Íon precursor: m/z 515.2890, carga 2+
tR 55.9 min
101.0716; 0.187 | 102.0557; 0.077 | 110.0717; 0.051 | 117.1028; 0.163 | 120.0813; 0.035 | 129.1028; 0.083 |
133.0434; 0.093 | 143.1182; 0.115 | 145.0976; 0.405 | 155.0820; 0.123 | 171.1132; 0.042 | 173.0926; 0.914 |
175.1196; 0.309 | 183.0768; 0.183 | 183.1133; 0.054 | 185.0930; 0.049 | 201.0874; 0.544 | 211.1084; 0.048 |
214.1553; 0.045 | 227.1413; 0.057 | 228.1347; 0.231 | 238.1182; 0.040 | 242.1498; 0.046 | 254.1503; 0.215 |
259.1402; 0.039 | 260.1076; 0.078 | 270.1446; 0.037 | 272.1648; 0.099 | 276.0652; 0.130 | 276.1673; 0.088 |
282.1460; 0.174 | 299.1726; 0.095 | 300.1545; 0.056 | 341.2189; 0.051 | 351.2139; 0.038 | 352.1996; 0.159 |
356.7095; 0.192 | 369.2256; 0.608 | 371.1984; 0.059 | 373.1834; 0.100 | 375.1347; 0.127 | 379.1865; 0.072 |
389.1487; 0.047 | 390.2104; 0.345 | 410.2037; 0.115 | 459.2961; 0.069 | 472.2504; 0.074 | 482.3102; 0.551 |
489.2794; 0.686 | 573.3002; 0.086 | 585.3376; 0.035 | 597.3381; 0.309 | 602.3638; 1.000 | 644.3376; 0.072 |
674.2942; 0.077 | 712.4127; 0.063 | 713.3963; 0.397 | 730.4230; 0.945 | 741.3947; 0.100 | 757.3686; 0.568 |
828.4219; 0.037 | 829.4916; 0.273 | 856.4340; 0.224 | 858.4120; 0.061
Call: EAVQLVNTR - secure
Elemental formula: C43H76N14O15; Calculated mass: 1028.5615 Da; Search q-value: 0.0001; Protein: Delta-1-pyrroline-5-carboxylate synthase (ALDH18A1, P54886); Location: 531-539; Neutral mass: 1028.563 Da; Order not fixed by the main ion series: E1-A2
Fragment ions:
mz,ion
175.1196,y1 +R
276.1673,y2 +T
390.2104,y3 +N
489.2794,y4 +V
602.3638,y5 +L
730.4230,y6 +Q
829.4916,y7 +V
201.0874,b2 +EA
300.1545,b3 +V
259.1402,y2-NH3
373.1834,y3-NH3
472.2504,y4-NH3
585.3376,y5-NH3
712.4127,y6-H2O
713.3963,y6-NH3
356.7095,y6-H2O 2+
183.0768,b2-H2O
282.1460,b3-H2O
410.2037,b4-H2O
102.0557,a1
173.0926,a2
272.1648,a3
143.1182,int. AV-CO
171.1132,int. AV
214.1553,int. QL-CO
228.1347,int. VQ
242.1498,int. QL
299.1726,int. AVQ
341.2189,int. VQL
101.0716,imm. Q
Probably co-isolated: TAVC(+57.02)DIPPR, charge 2, m/z 514.76; its peaks: y3 369.2256, y4 482.3102, y5 597.3381, y6 757.3686, y7 856.4340

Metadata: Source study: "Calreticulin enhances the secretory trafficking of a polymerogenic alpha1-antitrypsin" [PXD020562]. Species sampled: Homo sapiens. Recorded for this sample: strain: Huh7.5; material: hepatoma cells; treatment: transfected with eYFP-ATZ; extract: GFP-Trap pull-down of eYFP-ATZ. Protease: trypsin. MS/MS fragmentation: HCD.